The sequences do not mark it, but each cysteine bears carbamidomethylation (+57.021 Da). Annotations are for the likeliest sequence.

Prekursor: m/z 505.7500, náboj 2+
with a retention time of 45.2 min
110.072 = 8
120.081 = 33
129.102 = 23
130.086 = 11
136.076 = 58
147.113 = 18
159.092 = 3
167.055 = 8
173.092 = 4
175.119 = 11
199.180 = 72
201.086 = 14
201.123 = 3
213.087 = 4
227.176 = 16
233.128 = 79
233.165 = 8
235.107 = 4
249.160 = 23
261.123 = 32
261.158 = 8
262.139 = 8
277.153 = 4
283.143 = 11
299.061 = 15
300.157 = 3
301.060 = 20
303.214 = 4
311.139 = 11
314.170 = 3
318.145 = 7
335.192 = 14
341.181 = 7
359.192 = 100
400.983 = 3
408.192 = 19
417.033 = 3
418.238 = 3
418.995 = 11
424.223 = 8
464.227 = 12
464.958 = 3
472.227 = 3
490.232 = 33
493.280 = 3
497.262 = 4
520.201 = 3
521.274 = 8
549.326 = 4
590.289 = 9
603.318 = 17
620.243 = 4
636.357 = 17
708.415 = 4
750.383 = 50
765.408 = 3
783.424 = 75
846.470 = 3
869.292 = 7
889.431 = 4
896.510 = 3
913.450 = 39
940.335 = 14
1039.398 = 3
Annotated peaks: 120.08 immonium F | 129.10 y_1-H2O | 130.09 y_1-NH3 | 136.08 immonium Y | 147.11 y_1 | 213.09 internal PD | 233.13 a_2 | 233.17 internal FI-CO | 261.12 b_2 | 261.16 internal FI | 262.14 y_2 | 283.14 internal YF-CO | 311.14 internal YF | 341.18 y_3-H2O | 359.19 y_3 | 408.19 b_3 | 424.22 internal YFI | 490.23 y_4 | 493.28 a_4 | 521.27 b_4 | 603.32 y_5 | 750.38 y_6 | 913.45 y_7
Candidate sequences:
#1 PYFIMPDK | 90%
Elemental formula: C49H71N9O12S
Error: -8.7 ppm
Bond coverage: 7 of 7
Source protein: DNA replication licensing factor MCM5 (MCM5, P33992)
Location: 211-218
Species: Homo sapiens
Precursor neutral mass: 1009.485 Da

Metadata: Organism of origin: Homo sapiens. Fragmentation mode: HCD.